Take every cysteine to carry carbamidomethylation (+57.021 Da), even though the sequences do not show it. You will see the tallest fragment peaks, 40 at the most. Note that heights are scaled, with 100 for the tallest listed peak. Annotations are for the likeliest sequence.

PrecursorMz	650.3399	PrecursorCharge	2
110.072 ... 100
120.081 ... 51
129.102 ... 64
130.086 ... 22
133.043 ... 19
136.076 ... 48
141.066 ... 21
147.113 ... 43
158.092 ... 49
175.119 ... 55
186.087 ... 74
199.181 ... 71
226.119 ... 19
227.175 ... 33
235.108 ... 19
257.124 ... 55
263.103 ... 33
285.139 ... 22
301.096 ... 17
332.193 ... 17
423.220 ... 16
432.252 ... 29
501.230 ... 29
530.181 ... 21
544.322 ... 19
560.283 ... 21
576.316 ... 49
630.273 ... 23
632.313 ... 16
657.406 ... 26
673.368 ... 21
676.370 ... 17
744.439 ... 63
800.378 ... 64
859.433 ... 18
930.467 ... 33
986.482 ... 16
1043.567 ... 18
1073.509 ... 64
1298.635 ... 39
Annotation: 147.11 is y1; 423.22 is y3; 560.28 is y4; 673.37 is y5; 859.43 is y7; 930.47 is y8; 1043.57 is y9; 186.09 is b2; 257.12 is b3; 129.10 is y1-H2O; 130.09 is y1-NH3; 158.09 is a2; 110.07 is Imm-H; 120.08 is Imm-F
Candidates, best first: {"NAALAADLHFEK": "99%"}
Calculated mass: 1298.6619 Da; Share of listed intensity explained: 41%; Order not shown by the fragments: N1-A2, A6-D7, F10-E11

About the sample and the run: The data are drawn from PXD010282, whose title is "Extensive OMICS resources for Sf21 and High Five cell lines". Organisms in this study: Spodoptera frugiperda and Trichoplusia ni. The sample: strain: Sf21; material: cells; extract: tryptic peptides, high pH reversed-phase prefractionated; method: MaxQuant Andromeda peak list, HCD FTMS. The peptides result from digestion with trypsin. Note that fragments of known charge are reported as if singly charged.